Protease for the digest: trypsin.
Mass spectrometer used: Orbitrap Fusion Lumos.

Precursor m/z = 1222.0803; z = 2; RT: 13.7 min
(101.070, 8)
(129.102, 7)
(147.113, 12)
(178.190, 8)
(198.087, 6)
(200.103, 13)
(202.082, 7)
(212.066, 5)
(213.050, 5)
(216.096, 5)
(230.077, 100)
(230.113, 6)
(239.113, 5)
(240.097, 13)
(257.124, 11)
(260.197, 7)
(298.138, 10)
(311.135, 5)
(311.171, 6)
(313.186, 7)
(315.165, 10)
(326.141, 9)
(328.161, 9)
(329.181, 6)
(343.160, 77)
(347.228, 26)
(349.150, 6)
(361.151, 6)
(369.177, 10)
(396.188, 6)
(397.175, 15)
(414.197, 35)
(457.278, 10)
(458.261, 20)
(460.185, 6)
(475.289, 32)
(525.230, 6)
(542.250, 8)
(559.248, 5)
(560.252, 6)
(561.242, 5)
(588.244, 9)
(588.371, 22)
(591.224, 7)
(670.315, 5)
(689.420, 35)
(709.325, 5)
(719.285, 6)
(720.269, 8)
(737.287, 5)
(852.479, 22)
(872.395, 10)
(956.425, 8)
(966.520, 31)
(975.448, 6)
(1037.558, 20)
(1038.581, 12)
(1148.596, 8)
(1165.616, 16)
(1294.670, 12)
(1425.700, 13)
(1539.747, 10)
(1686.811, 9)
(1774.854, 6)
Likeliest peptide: DNLAQQSFNMEQANYTIQSLK - firm
Chemical formula: C104H163N29O37S
Theoretical neutral mass: 2442.1485 Da
Error: -1.0 ppm
Matched intensity: 80%
Bonds covered: 19 of 20
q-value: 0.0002
Measured neutral mass: 2442.146 Da
Residues whose order the peaks leave open: D1-N2
Ion assignments: 147.113 y1+; 260.197 y2+; 347.228 y3+; 475.289 y4+; 588.371 y5+; 689.420 y6+; 852.479 y7+; 966.520 y8+; 1037.558 y9+; 1165.616 y10+; 1294.670 y11+; 1425.700 y12+; 1539.747 y13+; 1686.811 y14+; 230.077 b2+; 343.160 b3+; 414.197 b4+; 542.250 b5+; 670.315 b6+; 129.102 y1-H2O+; 457.278 y4-H2O+; 458.261 y4-NH3+; 1148.596 y10-NH3+; 212.066 b2-H2O+; 213.050 b2-NH3+; 396.188 b4-H2O+; 397.175 b4-NH3+; 525.230 b5-NH3+; 202.082 a2+; 315.165 a3+; 198.087 internal QS-H2O; 200.103 internal AQ; 216.096 internal QS; 257.124 internal QQ; 311.171 internal IQS-H2O; 313.186 internal LAQ; 328.161 internal AQQ; 329.181 internal IQS; 349.150 internal SFN; 460.185 internal MEQA; 101.070 Q immonium